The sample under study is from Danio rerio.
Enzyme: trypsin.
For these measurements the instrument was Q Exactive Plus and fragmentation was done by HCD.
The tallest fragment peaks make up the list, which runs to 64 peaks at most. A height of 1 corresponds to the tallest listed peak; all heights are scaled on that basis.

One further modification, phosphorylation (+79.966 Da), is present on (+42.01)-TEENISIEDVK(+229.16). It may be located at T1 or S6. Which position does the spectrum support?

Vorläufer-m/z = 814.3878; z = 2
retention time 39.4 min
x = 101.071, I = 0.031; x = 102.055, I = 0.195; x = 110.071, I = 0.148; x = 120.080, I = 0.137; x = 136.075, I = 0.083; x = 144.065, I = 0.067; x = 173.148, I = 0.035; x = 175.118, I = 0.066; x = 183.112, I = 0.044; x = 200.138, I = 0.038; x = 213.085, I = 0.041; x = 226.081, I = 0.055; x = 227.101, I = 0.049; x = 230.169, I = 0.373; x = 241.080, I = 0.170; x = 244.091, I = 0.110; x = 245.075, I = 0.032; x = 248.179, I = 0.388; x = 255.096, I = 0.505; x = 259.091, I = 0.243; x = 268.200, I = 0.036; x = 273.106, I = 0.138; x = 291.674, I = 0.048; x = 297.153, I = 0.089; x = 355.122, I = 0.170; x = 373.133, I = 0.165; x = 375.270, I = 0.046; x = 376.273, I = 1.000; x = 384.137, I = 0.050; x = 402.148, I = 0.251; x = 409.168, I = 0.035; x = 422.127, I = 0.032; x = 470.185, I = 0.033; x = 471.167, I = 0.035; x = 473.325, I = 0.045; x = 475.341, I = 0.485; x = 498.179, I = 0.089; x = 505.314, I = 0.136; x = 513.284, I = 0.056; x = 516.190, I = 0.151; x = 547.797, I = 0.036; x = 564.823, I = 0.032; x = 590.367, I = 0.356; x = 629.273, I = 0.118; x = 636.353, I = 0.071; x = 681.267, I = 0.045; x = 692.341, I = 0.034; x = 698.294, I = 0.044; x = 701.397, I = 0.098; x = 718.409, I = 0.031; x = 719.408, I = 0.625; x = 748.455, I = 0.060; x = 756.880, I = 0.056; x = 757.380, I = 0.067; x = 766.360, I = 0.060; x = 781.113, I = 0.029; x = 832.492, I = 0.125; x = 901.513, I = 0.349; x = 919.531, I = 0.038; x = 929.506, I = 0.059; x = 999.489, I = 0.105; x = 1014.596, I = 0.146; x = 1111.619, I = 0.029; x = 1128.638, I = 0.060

S6 carries the modification: (+42.01)-TEENIS(+79.97)IEDVK(+229.16). S6 accounts for b2+ at 273.106, b3+ at 402.148 and b4+ at 516.190, which T1 cannot do.

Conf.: almost certain
Fragment ions:
376.273  y1+
719.408  y4+
255.096  b2-H2O+
475.341  y2+
230.169  intact tag
590.367  y3+
901.513  y6-H3PO4+
402.148  b3+
259.091  internal-EE
102.055  imm. E
241.080  internal-EE-H2O
355.122  internal-EEN-H2O
373.133  internal-EEN
516.190  b4+
1014.596  y7-H3PO4+
273.106  b2+
832.492  y5+
629.273  b5+
244.091  internal-EN
999.489  y6+
701.397  y4-H2O+
498.179  b4-H2O+
144.065  b1+
1128.638  y8-H3PO4+
226.081  internal-EN-H2O
384.137  b3-H2O+
698.294  b6-H3PO4+
245.075  internal-ED
564.823  y8-H3PO4++